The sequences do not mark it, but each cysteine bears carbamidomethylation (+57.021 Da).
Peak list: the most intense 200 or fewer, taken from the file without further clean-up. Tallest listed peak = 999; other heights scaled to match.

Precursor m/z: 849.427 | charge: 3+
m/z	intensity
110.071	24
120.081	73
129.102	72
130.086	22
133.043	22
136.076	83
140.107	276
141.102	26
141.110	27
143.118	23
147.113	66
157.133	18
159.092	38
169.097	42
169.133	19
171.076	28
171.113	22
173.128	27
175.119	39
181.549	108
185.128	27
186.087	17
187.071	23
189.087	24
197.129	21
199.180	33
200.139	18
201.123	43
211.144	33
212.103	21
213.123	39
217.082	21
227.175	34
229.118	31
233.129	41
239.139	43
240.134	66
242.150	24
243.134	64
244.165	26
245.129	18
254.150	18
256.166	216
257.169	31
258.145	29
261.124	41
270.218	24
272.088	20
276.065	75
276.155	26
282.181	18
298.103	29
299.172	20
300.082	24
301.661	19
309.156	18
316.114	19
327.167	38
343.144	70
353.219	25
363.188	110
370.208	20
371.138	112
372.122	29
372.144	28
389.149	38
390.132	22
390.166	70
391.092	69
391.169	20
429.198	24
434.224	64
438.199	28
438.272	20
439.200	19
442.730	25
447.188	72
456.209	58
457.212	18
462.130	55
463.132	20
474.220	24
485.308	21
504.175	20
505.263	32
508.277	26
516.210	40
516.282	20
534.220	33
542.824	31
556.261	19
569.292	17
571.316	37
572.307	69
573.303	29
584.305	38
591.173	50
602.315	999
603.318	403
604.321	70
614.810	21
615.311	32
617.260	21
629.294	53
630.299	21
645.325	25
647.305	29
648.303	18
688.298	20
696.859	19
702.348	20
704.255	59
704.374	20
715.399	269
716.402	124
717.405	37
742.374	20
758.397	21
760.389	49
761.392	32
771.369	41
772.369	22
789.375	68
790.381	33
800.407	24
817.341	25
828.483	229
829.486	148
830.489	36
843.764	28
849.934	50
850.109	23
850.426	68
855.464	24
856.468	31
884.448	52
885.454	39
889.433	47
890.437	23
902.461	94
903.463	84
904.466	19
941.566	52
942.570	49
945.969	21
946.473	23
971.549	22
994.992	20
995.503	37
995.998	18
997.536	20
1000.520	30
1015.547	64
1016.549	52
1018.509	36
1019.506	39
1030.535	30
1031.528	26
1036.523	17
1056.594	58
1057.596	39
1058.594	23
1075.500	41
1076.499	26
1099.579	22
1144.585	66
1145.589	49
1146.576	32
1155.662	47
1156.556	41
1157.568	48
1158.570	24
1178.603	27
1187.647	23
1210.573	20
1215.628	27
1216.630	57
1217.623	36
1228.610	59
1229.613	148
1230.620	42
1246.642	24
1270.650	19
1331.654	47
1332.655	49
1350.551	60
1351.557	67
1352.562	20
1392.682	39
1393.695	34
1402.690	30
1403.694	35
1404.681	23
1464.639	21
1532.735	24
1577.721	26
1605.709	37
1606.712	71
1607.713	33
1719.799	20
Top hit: AK(prop)PYEGSILEADCDILIPAASEK, 0.85
Molecular formula: C112H180N26O39S; Theoretical neutral mass: 2545.2622 Da; Intensity explained: 63%; Cleavages seen: 21 of 22; From protein: Glutamate dehydrogenase 1, mitochondrial (GLUD1, P00367); Protein positions: 364-386; Observed mass: 2545.259 Da; Stretches of unproven order: A1-K2
Labelled peaks:
m/z 129.102: y1-H2O
m/z 130.086: y1-NH3
m/z 133.043: immonium C(cam)
m/z 136.076: immonium Y
m/z 141.102: internal PA-CO
m/z 147.113: y1
m/z 169.097: internal PA
m/z 173.128: internal SI-CO
m/z 187.071: internal EG
m/z 189.087: internal SE-CO
m/z 199.180: internal IL-CO
m/z 201.123: internal SI
m/z 211.144: internal IP
m/z 217.082: internal SE
m/z 227.175: internal IL
m/z 229.118: internal DI
m/z 233.129: internal PY-CO
m/z 239.139: b2-NH3
m/z 240.134: internal PAA
m/z 243.134: internal LE
m/z 256.166: b2
m/z 257.169: b2 M+1
m/z 258.145: y2-H2O
m/z 261.124: internal PY
m/z 276.065: internal DC
m/z 276.155: y2
m/z 282.181: internal K(prop)P
m/z 298.103: internal EAD-H2O
m/z 301.661: y6^2
m/z 316.114: internal EAD
m/z 327.167: internal PAAS
m/z 353.219: b3
m/z 363.188: y3
m/z 389.149: internal CDI
m/z 390.166: internal PYE
m/z 391.092: internal DCD
m/z 391.169: internal PYE M+1
m/z 429.198: internal LEAD
m/z 434.224: y4
m/z 442.730: b8-H2O^2
m/z 447.188: internal PYEG
m/z 456.209: internal PAASE
m/z 457.212: internal PAASE M+1
m/z 462.130: internal ADCD
m/z 463.132: internal ADCD M+1
m/z 504.175: internal DCDI
m/z 505.263: y5
m/z 508.277: b9^2
m/z 516.282: b4
m/z 534.220: internal PYEGS
m/z 584.305: y6-H2O
m/z 602.315: y6
m/z 603.318: y6 M+1
m/z 604.321: y6 M+2
m/z 645.325: b5
m/z 647.305: internal PYEGSI
m/z 648.303: internal PYEGSI M+1
m/z 702.348: b6
m/z 715.399: y7
m/z 716.402: y7 M+1
m/z 717.405: y7 M+2
m/z 771.369: b7-H2O
m/z 772.369: b7-H2O M+1
m/z 789.375: b7
m/z 790.381: b7 M+1
m/z 828.483: y8
m/z 829.486: y8 M+1
m/z 830.489: y8 M+2
m/z 884.448: b8-H2O
m/z 885.454: b8-H2O M+1
m/z 902.461: b8
m/z 903.463: b8 M+1
m/z 904.466: b8 M+2
m/z 941.566: y9
m/z 942.570: y9 M+1
m/z 997.536: b9-H2O
m/z 1015.547: b9
m/z 1016.549: b9 M+1
m/z 1056.594: y10
m/z 1057.596: y10 M+1
m/z 1058.594: y10 M+2
m/z 1144.585: b10
m/z 1145.589: b10 M+1
m/z 1215.628: b11
m/z 1216.630: y11
m/z 1217.623: y11 M+1
m/z 1229.613: y22-NH3^2
m/z 1331.654: y12
m/z 1332.655: y12 M+1
m/z 1402.690: y13
m/z 1403.694: y13 M+1
m/z 1577.721: a14
m/z 1605.709: b14
m/z 1606.712: b14 M+1
m/z 1607.713: b14 M+2

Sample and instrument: The study covers Escherichia coli and Homo sapiens. Experimental condition: strain: A549; material: cells; treatment: no fixation; dose: 1 mM labeling reagent; time: 30 min labeling; medium: Ham's F-12K with 10% FBS. The peptides result from digestion with trypsin. Acquired on Orbitrap Eclipse with HCD.